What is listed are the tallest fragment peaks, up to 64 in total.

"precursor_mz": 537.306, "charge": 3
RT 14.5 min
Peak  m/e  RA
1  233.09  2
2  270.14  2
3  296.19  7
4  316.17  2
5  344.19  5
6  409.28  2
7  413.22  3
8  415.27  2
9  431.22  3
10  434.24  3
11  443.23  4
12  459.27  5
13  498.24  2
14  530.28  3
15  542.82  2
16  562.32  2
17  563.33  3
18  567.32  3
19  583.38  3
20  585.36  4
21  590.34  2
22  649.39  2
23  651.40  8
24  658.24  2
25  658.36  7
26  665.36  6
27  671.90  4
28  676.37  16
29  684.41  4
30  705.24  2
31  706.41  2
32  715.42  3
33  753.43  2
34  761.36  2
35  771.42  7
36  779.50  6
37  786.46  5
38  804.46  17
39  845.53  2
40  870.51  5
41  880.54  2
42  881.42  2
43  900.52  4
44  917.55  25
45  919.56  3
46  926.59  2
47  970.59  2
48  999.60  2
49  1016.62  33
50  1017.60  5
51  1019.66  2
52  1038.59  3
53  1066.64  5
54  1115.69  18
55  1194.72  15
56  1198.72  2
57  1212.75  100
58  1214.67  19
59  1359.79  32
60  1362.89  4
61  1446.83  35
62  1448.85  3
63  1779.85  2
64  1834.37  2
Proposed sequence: YSFPVVIKNKTWK (confidence 99%)
Formula: C79H120N18O18; Bond coverage: 10 of 12; Species: Mus musculus
Ion assignments: 434.24 y3; 562.32 y4; 676.37 y5; 804.46 y6; 917.55 y7; 459.27 y7(2+); 1016.62 y8; 1115.69 y9; 1212.75 y10; 1359.79 y11; 1446.83 y12; 316.17 y2-NH3; 658.36 y5-H2O; 786.46 y6-H2O; 900.52 y7-NH3; 999.60 y8-NH3; 1194.72 y10-H2O; 671.90 y11-NH3(2+); 715.42 y12-NH3(2+); 233.09 b2-H2O; 344.19 internal-FPV; 409.28 internal-PVVI

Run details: Organism: Mus musculus. No enzymatic digestion preceded the measurement of these peptides. These spectra were measured on timsTOF Pro.